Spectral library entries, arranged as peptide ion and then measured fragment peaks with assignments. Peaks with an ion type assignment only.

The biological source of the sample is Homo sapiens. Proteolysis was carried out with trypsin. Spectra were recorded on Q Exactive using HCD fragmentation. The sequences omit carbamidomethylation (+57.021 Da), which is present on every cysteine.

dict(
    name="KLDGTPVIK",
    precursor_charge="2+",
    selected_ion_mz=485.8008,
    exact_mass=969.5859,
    peak_mz=[101.108, 129.103, 130.087, 147.113, 169.134, 197.129, 199.108, 214.192, 224.176, 225.160, 242.187, 258.145, 260.197, 274.104, 297.666, 306.673, 310.213, 339.204, 340.188, 355.198, 357.214, 387.187, 456.322, 476.797, 477.288, 497.273, 515.283, 614.388, 683.409, 693.397, 711.406, 729.415, 824.488, 842.500],
    ab=[6.3, 100.0, 24.7, 41.8, 5.3, 9.0, 1.6, 2.3, 3.8, 3.8, 7.5, 1.4, 19.4, 1.7, 2.9, 2.8, 5.2, 1.8, 1.7, 2.0, 2.2, 2.1, 17.1, 3.4, 10.2, 3.7, 7.2, 10.3, 1.7, 6.0, 17.9, 28.1, 4.7, 17.6],
    assignment=["a1", "y1-18", "y1-17", "y1", "int(PV-28)", "int(PV)", "b4-17^2", "a2", "b2-18", "b2-17", "b2", "b5^2", "y2", "int(DGT)", "b6-18^2", "b6^2", "int(PVI)", "b3-18", "b3-17", "int(GTPV)", "b3", "int(LDGT)", "y4", "p-18^2", "p-17^2", "b5-18", "b5", "y6", "a7", "b7-18", "b7", "y7", "b8", "y8"]
)
Conf.: 0.99

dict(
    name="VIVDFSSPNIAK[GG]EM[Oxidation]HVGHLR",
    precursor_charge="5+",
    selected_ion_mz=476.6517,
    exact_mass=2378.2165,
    peak_mz=[102.056, 110.072, 120.081, 129.103, 147.077, 157.098, 167.082, 175.072, 175.119, 184.109, 185.092, 185.165, 187.108, 200.140, 212.103, 213.160, 215.103, 217.097, 228.135, 235.108, 237.134, 263.104, 281.124, 288.203, 299.135, 312.228, 325.188, 328.187, 359.710, 362.172, 396.224, 425.263, 427.257, 433.227, 436.561, 482.285, 488.744, 497.749, 544.621, 574.325, 581.354, 586.820, 618.820, 622.338, 654.337, 678.880, 710.880, 718.414, 735.903, 767.899, 784.431, 801.450, 816.428, 930.494],
    ab=[16.2, 29.7, 90.8, 12.7, 6.0, 8.6, 11.1, 5.4, 28.0, 8.0, 5.0, 100.0, 14.4, 20.7, 44.6, 52.5, 19.1, 6.0, 10.5, 39.2, 4.1, 11.9, 4.4, 10.7, 5.1, 4.3, 10.5, 7.8, 7.5, 13.9, 5.9, 7.1, 12.1, 4.4, 4.4, 44.1, 5.6, 4.7, 21.6, 4.0, 19.1, 9.3, 11.9, 19.5, 28.0, 11.5, 16.5, 11.9, 6.6, 7.8, 6.9, 5.8, 8.2, 5.2],
    assignment=["immonium E", "immonium H", "immonium F", "int(VG-28)", "int(SS-28)", "int(VG)", "int(SP-18)", "int(SS)", "y1", "int(PN-28)", "int(SP)", "a2", "int(VD-28)", "int(NI-28)", "int(PN)", "b2", "int(VD)", "int(FS-18)", "int(NI)", "int(FS)", "int(HV)", "int(DF)", "int(SPN-18)", "y2", "int(SPN)", "b3", "int(PNI)", "int(IVD)", "y6^2", "int(VDF)", "int(PNIA)", "y3", "b4", "y7^2", "y10^3", "y4", "y8-18^2", "y8^2", "y13^3", "b5", "y5", "y9-64^2", "y9^2", "y10-64^2", "y10^2", "y11-64^2", "y11^2", "y6", "y12-64^2", "y12^2", "y13-64^2", "y7-64", "y13^2", "y8-64"]
)
Conf.: 0.99

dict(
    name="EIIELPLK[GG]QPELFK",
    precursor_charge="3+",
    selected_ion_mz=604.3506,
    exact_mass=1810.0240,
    peak_mz=[101.072, 102.056, 120.081, 129.103, 130.087, 147.113, 183.150, 199.108, 199.181, 211.144, 215.139, 225.124, 227.103, 227.176, 233.165, 243.134, 261.160, 276.170, 294.182, 317.184, 322.176, 338.208, 340.187, 356.218, 371.205, 407.266, 453.283, 467.252, 484.289, 485.262, 487.256, 502.282, 518.299, 536.311, 558.824, 566.365, 580.336, 581.343, 598.348, 598.839, 607.352, 633.362, 663.895, 678.391, 743.411, 744.397, 761.422, 807.436, 1003.562, 1116.643, 1213.697],
    ab=[6.3, 9.1, 17.2, 17.1, 11.5, 23.2, 22.8, 1.9, 3.6, 12.5, 100.0, 7.7, 13.3, 1.9, 2.3, 81.6, 1.6, 3.2, 25.0, 6.1, 2.2, 22.6, 16.6, 7.5, 9.4, 13.3, 19.1, 17.5, 2.2, 3.3, 4.4, 5.0, 1.9, 4.6, 5.3, 3.8, 2.6, 17.1, 2.5, 6.2, 76.4, 55.6, 10.9, 2.3, 7.1, 14.5, 7.0, 3.0, 12.0, 4.0, 11.6],
    assignment=["immonium Q", "a1", "immonium F", "y1-18", "y1-17", "y1", "int(LP-28)", "int(PE-28)", "int(II-28)", "int(LP)", "a2", "b2-18", "int(PE)", "int(II)", "int(LF-28)", "b2", "int(LF)", "y2-18", "y2", "y5^2", "int(ELP-18)", "b3-18", "int(ELP)", "b3", "int(K[GG]Q)", "y3", "int(PLK[GG])", "b4-18", "int(LK[GG]Q)", "b4", "int(PELF)", "y7^2", "y4-18", "y4", "y8^2", "int(LPLK[GG])", "b5-18", "int(PLK[GG]Q)", "b5", "y9-17^2", "y9^2", "y5", "y10^2", "int(PLK[GG]QP)", "y6-18", "y6-17", "y6", "int(PLK[GG]QPE)", "y7", "y8", "y9"]
)
Conf.: 0.99

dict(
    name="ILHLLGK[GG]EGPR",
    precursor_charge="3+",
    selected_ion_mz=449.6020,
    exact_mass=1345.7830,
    peak_mz=[102.056, 110.072, 175.119, 199.181, 227.176, 255.145, 272.172, 312.167, 329.194, 346.224, 350.691, 364.235, 421.257, 440.224, 458.237, 477.320, 560.818, 590.404, 647.426, 700.375, 757.392, 870.480, 983.561],
    ab=[10.8, 100.0, 35.7, 50.2, 11.3, 7.0, 11.8, 4.8, 75.8, 9.7, 7.0, 59.8, 6.2, 9.7, 56.1, 18.9, 7.6, 8.2, 5.5, 8.3, 14.5, 14.9, 10.8],
    assignment=["immonium E", "immonium H", "y1", "a2", "b2", "y2-17", "y2", "y3-17", "y3", "b3-18", "y5^2", "b3", "int(HLLG)", "y4-18", "y4", "b4", "y9^2", "b5", "b6", "y5", "y6", "y7", "y8"]
)
Conf.: 0.99

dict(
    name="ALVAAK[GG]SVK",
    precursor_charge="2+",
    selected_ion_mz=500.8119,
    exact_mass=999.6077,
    peak_mz=[129.103, 130.087, 147.113, 157.134, 185.129, 242.150, 284.198, 333.214, 378.225, 385.220, 408.751, 429.248, 575.353, 646.390, 717.427, 816.496],
    ab=[30.9, 15.7, 33.7, 100.0, 96.8, 9.2, 12.0, 9.3, 5.7, 7.7, 4.9, 4.3, 14.2, 20.7, 54.0, 31.6],
    assignment=["y1-18", "y1-17", "y1", "a2", "b2", "int(VAA)", "b3", "y3", "b7^2", "int(AAK[GG])", "y7^2", "int(K[GG]SV)", "y4", "y5", "y6", "y7"]
)
Conf.: 0.99